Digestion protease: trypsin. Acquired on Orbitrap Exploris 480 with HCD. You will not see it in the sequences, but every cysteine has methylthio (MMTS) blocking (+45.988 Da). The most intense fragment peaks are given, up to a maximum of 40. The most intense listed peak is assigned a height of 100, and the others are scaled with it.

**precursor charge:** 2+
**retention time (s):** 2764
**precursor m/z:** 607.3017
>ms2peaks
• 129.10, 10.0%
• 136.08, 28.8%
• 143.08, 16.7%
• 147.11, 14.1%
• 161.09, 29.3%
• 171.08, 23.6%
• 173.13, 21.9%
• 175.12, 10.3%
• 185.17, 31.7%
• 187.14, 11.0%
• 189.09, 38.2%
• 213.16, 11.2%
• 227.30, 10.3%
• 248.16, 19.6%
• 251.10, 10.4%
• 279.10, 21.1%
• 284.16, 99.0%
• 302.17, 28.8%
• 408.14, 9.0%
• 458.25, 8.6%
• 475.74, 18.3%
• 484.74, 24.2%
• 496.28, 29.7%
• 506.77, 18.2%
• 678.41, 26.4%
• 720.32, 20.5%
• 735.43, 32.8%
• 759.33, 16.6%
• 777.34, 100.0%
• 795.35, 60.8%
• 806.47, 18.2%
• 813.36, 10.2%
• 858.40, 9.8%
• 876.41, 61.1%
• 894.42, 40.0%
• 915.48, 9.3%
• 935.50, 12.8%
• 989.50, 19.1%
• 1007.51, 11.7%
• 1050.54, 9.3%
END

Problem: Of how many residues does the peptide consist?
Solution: Number of residues: 11.

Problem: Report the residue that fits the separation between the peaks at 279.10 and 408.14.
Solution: The step is 129.04; glutamate (E) has residue mass 129.04 and matches it.

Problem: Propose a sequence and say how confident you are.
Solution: YDEAGPGIVHR
ID confidence: confident
Competing matches: none in contention

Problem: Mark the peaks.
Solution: [(136.08, "imm(Y)"), (175.12, "y(1)"), (251.10, "a(2)"), (279.10, "b(2)"), (408.14, "b(3)"), (678.41, "y(6)"), (735.43, "y(7)"), (806.47, "y(8)"), (935.50, "y(9)"), (1050.54, "y(10)")]